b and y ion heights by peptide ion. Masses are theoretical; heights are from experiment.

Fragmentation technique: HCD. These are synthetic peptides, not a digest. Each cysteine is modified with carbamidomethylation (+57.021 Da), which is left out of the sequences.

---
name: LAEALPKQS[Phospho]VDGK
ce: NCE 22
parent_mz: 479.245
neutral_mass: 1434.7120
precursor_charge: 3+
mzs: [147.113, 185.128, 204.134, 314.171, 319.161, 385.208, 418.230, 469.721, 498.292, 526.263, 561.781, 626.303, 661.821, 938.434]
intensities: [0.06, 0.48, 0.16, 0.12, 0.03, 0.13, 0.04, 0.48, 0.03, 0.17, 0.33, 1.00, 0.92, 0.15]
label: ["y1", "b2", "y2", "b3", "y3", "b4", "y4", "y8^2", "b5", "y9^2", "y10^2", "y11^2", "y12^2", "y8"]

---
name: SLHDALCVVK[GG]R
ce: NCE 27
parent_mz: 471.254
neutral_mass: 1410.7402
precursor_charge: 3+
mzs: [175.119, 201.123, 258.666, 262.627, 308.200, 319.169, 338.182, 388.216, 399.184, 417.257, 448.718, 453.209, 516.325, 524.246, 606.319, 615.394, 619.322, 637.330, 775.424, 797.361, 896.429, 959.545, 995.498]
intensities: [0.10, 0.01, 0.10, 0.02, 0.05, 0.05, 0.06, 0.09, 0.10, 0.45, 0.03, 0.07, 1.00, 0.35, 0.13, 0.63, 0.05, 0.46, 0.23, 0.34, 0.12, 0.01, 0.01]
label: ["y1", "b2", "y3^2", "b5^2", "y4^2", "b6^2", "b3", "y5^2", "b7^2", "y2", "b8^2", "b4", "y3", "b5", "y9^2", "y4", "b10^2", "b6", "y5", "b7", "b8", "y7", "b9"]

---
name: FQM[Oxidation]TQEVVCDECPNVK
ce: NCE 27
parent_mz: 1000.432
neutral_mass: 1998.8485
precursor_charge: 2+
mzs: [147.113, 246.181, 276.134, 360.224, 423.170, 457.277, 524.217, 617.308, 652.276, 738.827, 746.350, 781.319, 861.377, 862.868, 880.387, 926.897, 979.455, 1021.408, 1120.476, 1139.486, 1219.545, 1254.513, 1348.587, 1383.556, 1476.646, 1543.586, 1577.693, 1724.729]
intensities: [0.07, 0.04, 0.48, 0.04, 0.30, 0.71, 0.12, 0.24, 0.13, 0.01, 0.20, 0.20, 0.25, 0.07, 0.21, 0.02, 0.16, 0.90, 1.00, 0.02, 0.56, 0.02, 0.49, 0.03, 0.19, 0.04, 0.31, 0.10]
label: ["y1", "y2", "b2", "y3", "b3", "y4", "b4", "y5", "b5", "y12^2", "y6", "b6", "y7", "y14^2", "b7", "y15^2", "b8", "y8", "y9", "b9", "y10", "b10", "y11", "b11", "y12", "b12", "y13", "y14"]

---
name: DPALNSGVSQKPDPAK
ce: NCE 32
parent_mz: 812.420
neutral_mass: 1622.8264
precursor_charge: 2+
mzs: [147.113, 213.087, 218.150, 284.124, 315.203, 397.208, 511.251, 527.282, 598.283, 614.320, 655.377, 670.862, 706.381, 754.373, 754.907, 783.436, 841.405, 870.468, 969.536, 1026.558, 1097.559, 1113.590, 1194.611, 1227.633, 1309.638, 1340.717, 1411.754]
intensities: [0.16, 0.25, 0.07, 1.00, 0.68, 0.21, 0.11, 0.35, 0.10, 0.09, 0.12, 0.09, 0.05, 0.07, 0.38, 0.05, 0.05, 0.26, 0.10, 0.25, 0.06, 0.32, 0.10, 0.51, 0.19, 0.12, 0.05]
label: ["y1", "b2", "y2", "b3", "y3", "b4", "b5", "y5", "b6", "y12^2", "y6", "y13^2", "y14^2", "b8", "y15^2", "y7", "b9", "y8", "y9", "y10", "b11", "y11", "b12", "y12", "b13", "y13", "y14"]

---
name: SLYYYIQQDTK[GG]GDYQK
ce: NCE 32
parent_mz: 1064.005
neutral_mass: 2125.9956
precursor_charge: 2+
mzs: [147.113, 201.123, 275.171, 364.187, 438.235, 527.250, 553.262, 610.283, 690.313, 719.352, 800.884, 803.397, 852.421, 882.415, 931.456, 953.469, 963.947, 1068.496, 1196.554, 1324.613, 1437.697, 1600.760, 1763.823]
intensities: [0.07, 0.36, 0.07, 1.00, 0.18, 0.35, 0.11, 0.45, 0.17, 0.05, 0.04, 0.04, 0.21, 0.04, 0.02, 0.37, 0.03, 0.40, 0.29, 0.38, 0.43, 0.23, 0.06]
label: ["y1", "b2", "y2", "b3", "y3", "b4", "y4", "y5", "b5", "y11^2", "y12^2", "b6", "y6", "y13^2", "b7", "y7", "y14^2", "y8", "y9", "y10", "y11", "y12", "y13"]

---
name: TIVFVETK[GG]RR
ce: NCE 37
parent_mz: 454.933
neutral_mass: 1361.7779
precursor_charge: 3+
mzs: [175.119, 215.139, 337.706, 402.228, 451.762, 516.790, 525.296, 574.830, 631.372, 674.406, 803.448, 902.517, 1032.572]
intensities: [0.11, 0.15, 0.10, 0.03, 0.11, 0.05, 0.41, 1.00, 0.05, 0.02, 0.03, 0.02, 0.06]
label: ["y1", "b2", "y4^2", "y5^2", "y6^2", "b8^2", "y7^2", "y8^2", "y9^2", "y4", "y5", "y6", "b8"]

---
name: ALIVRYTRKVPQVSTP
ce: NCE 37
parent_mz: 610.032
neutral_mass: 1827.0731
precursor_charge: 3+
mzs: [116.071, 185.128, 217.118, 298.213, 487.301, 551.348, 553.382, 600.882, 649.409, 713.438, 762.972, 806.488, 857.012, 973.594]
intensities: [1.00, 0.10, 0.19, 0.04, 0.03, 0.06, 0.02, 0.07, 0.03, 0.27, 0.10, 0.11, 0.07, 0.01]
label: ["y1", "b2", "y2", "b3", "b8^2", "b9^2", "b5", "b10^2", "b11^2", "b12^2", "b13^2", "b14^2", "b15^2", "b8"]

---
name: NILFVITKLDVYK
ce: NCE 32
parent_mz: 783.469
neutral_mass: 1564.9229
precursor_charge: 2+
mzs: [147.113, 228.134, 310.176, 341.218, 409.245, 488.287, 524.271, 539.829, 587.355, 613.363, 637.356, 669.905, 765.451, 866.498, 979.582, 1078.651, 1157.693, 1225.719, 1256.761, 1338.803]
intensities: [0.30, 1.00, 0.22, 0.65, 0.10, 0.19, 0.07, 0.04, 0.08, 0.12, 0.10, 0.24, 0.12, 0.27, 0.36, 0.29, 0.07, 0.41, 0.03, 0.23]
label: ["y1", "b2", "y2", "b3", "y3", "b4", "y4", "y9^2", "b5", "y10^2", "y5", "y11^2", "y6", "y7", "y8", "y9", "b10", "y10", "b11", "y11"]

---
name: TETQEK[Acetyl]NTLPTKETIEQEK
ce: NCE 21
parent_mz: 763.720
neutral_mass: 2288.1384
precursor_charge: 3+
mzs: [231.098, 332.145, 460.204, 589.246, 601.817, 658.359, 708.883, 747.388, 759.352, 765.904, 850.957, 915.478, 974.443, 979.508, 1030.031, 1087.527, 1094.553, 1202.626]
intensities: [0.32, 0.06, 0.02, 0.02, 0.36, 0.06, 0.02, 0.02, 0.01, 0.13, 0.22, 0.27, 0.02, 0.28, 1.00, 0.05, 0.02, 0.02]
label: ["b2", "b3", "b4", "b5", "y10^2", "y11^2", "y12^2", "y6", "b6", "y13^2", "y14^2", "y15^2", "b8", "y16^2", "y17^2", "b9", "y18^2", "y10"]

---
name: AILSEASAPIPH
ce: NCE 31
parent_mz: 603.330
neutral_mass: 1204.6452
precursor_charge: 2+
mzs: [156.077, 185.128, 253.130, 298.213, 366.214, 385.245, 454.727, 463.266, 511.269, 514.287, 534.303, 585.324, 621.336, 692.373, 743.393, 821.415, 908.447, 1021.531]
intensities: [0.29, 0.62, 1.00, 0.18, 0.02, 0.07, 0.01, 0.35, 0.03, 0.02, 0.13, 0.02, 0.22, 0.33, 0.01, 0.18, 0.48, 0.25]
label: ["y1", "b2", "y2", "b3", "y3", "b4", "y9^2", "y4", "y10^2", "b5", "y5", "b6", "y6", "y7", "b8", "y8", "y9", "y10"]

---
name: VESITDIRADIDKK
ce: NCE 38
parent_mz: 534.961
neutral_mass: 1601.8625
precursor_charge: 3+
mzs: [147.113, 229.118, 275.208, 316.150, 390.235, 423.246, 479.788, 503.319, 530.282, 537.301, 587.825, 618.346, 644.367, 687.883, 689.383, 752.404, 845.484, 958.568, 985.531, 1073.595, 1100.558, 1174.643]
intensities: [0.60, 0.79, 1.00, 0.15, 0.11, 0.01, 0.38, 0.15, 0.02, 0.04, 0.16, 0.01, 0.08, 0.44, 0.03, 0.17, 0.03, 0.09, 0.05, 0.04, 0.42, 0.12]
label: ["y1", "b2", "y2", "b3", "y3", "y7^2", "y8^2", "y4", "b5", "y9^2", "y10^2", "y5", "y11^2", "y12^2", "y6", "y13^2", "y7", "y8", "b9", "y9", "b10", "y10"]

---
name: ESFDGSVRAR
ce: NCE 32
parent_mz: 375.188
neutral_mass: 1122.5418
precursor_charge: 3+
mzs: [175.119, 246.156, 251.166, 294.682, 323.193, 380.707, 454.241, 497.757, 645.379]
intensities: [0.12, 0.06, 0.02, 0.04, 1.00, 0.66, 0.24, 0.09, 0.02]
label: ["y1", "y2", "y4^2", "y5^2", "y6^2", "y7^2", "y8^2", "y9^2", "y6"]